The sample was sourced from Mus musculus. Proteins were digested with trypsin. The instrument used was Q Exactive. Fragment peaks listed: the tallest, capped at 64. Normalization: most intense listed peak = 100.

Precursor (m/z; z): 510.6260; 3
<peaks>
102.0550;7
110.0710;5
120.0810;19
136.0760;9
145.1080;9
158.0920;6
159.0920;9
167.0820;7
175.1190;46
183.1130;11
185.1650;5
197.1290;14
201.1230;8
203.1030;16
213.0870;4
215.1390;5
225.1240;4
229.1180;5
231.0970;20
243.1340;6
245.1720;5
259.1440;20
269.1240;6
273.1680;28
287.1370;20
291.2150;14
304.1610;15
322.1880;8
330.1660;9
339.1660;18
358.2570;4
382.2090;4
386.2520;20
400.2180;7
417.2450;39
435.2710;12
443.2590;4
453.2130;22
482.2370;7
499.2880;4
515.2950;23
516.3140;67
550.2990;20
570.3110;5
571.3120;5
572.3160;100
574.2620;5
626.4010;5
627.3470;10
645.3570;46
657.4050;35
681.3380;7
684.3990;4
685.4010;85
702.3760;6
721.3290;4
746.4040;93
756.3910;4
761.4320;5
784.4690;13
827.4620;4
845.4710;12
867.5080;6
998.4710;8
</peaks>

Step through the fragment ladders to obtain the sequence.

Precursor m/z 510.6260, charge 3+, neutral mass 1528.856 Da.

From a start of water plus a proton (19.018), the y ions read from the C-terminal end:
y1 175.1190: +156.1012 = R
y2 304.1610: +129.0420 = E
y3 417.2450: +113.0840 = L/I
y4 516.3140: +99.0690 = V
y5 645.3570: +129.0430 = E
y6 746.4040: +101.0470 = T
y7 845.4710: +99.0670 = V
End of the y ladder to MH+: 684.39 = an unassigned stretch

b ladder from the N-terminus, baseline proton = 1.007:
b1 273.1680: +272.1607 = Q with the terminal +144.10
b2 386.2520: +113.0840 = L/I
b3 515.2950: +129.0430 = E
b4 572.3160: +57.0210 = G
b5 685.4010: +113.0850 = L/I
b6 784.4690: +99.0680 = V

The spectrum matches (itraq4)-QIEGLVTEVLER, whose calculated mass is 1528.858 Da. The ladders do not distinguish L from I.

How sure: firm
Peak identities: 175.1190 is y1, 304.1610 is y2, 417.2450 is y3, 516.3140 is y4, 645.3570 is y5, 746.4040 is y6, 845.4710 is y7, 382.2090 is y10^3, 273.1680 is b1, 386.2520 is b2, 515.2950 is b3, 572.3160 is b4, 685.4010 is b5, 784.4690 is b6, 158.0920 is y1-17, 287.1370 is y2-17, 400.2180 is y3-17, 499.2880 is y4-17, 627.3470 is y5-18, 827.4620 is y7-18, 867.5080 is b7-18, 245.1720 is a1, 358.2570 is a2, 657.4050 is a5, 183.1130 is VT-18 internal, 201.1230 is VT internal, 203.1030 is TE-28 internal, 213.0870 is TE-18 internal, 215.1390 is IE-28 internal, 225.1240 is IE-18 internal, 229.1180 is EV internal, 231.0970 is TE internal, 243.1340 is IE internal, 330.1660 is VTE internal, 102.0550 is E immonium, 145.1080 is tag ion